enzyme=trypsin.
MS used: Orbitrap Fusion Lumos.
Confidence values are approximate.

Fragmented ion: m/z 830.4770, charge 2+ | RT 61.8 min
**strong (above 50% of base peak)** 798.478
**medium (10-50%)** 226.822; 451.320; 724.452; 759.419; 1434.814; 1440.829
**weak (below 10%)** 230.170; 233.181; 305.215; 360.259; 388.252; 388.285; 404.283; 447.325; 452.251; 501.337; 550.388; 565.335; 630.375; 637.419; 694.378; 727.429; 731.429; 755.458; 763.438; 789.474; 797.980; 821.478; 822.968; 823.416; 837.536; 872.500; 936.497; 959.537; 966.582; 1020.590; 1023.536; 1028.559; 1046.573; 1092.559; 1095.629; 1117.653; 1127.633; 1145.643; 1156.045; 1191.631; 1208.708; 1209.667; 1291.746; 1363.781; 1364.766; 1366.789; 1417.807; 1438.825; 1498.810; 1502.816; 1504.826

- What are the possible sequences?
  1. (tmtpro)-M(ox)LEEISSVK(tmtpro) (confidence 99%)

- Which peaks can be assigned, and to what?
  305.215: tag ion, 451.320: y1, 452.251: b1, 501.337: b2-CH4SO, 550.388: y2, 565.335: b2, 630.375: b3-CH4SO, 637.419: y3, 694.378: b3, 724.452: y4, 759.419: b4-CH4SO, 798.478: precursor-CH4SO++, 821.478: precursor-H2O++, 823.416: b4, 837.536: y5, 872.500: b5-CH4SO, 936.497: b5, 959.537: b6-CH4SO, 966.582: y6, 1023.536: b6, 1046.573: b7-CH4SO, 1092.559: b7-H2O, 1095.629: y7, 1145.643: b8-CH4SO, 1191.631: b8-H2O, 1208.708: y8

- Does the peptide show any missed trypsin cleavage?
  Missed cleavages: none.

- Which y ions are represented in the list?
  y1, y2, y3, y4, y5, y6, y7 and y8.